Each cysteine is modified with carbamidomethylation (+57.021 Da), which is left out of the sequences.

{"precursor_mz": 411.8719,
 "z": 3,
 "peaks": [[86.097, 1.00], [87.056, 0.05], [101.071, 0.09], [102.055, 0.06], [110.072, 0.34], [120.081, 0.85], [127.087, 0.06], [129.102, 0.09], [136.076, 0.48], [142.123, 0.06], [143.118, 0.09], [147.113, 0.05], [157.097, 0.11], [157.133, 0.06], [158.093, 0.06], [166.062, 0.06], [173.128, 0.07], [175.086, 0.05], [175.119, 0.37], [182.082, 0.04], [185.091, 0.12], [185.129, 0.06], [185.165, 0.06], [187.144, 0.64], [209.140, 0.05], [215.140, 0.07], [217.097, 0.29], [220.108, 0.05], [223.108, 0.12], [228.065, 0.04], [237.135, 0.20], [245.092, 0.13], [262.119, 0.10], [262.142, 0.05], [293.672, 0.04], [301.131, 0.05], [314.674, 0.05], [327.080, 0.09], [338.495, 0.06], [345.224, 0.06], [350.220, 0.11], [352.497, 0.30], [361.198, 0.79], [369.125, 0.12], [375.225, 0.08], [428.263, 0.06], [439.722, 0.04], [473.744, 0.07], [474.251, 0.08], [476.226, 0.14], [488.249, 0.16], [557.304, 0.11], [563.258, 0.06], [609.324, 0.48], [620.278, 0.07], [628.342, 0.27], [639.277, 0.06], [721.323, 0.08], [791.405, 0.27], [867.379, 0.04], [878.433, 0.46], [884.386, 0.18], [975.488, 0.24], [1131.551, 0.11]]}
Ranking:
#1 LVHYTGSDWR, 0.99
Modifications: none | Molecular formula: C56H80N16O16 | Monoisotopic mass: 1232.5938 Da | Source protein: AMP nucleosidase (amn, A0A241XK26) | Location: 200-209 | Protein's organism: Pseudomonas aeruginosa | Measured neutral mass: 1232.594 Da | Residues the ladder does not order: L1-H3
Identified fragments: y_1 175.119, y_2 361.198, y_3 476.226, y_4 563.258, y_5 620.278, y_6 721.323, y_7 884.386, b_3 350.220, y_1-NH3 158.093, a_2 185.165, imm(L/I) 86.097, imm(H) 110.072, imm(Y) 136.076

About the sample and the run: This one is from Pseudomonas aeruginosa BWHPSA046. Sample conditions: strain: PAO1; material: total cell lysate; extract: streptavidin enrichment of desthiobiotin-clicked proteins. The proteins were cleaved with trypsin. The instrument was Q Exactive Plus. The peak lists were processed by MaxQuant, which moves fragments of known charge to their 1+ m/z.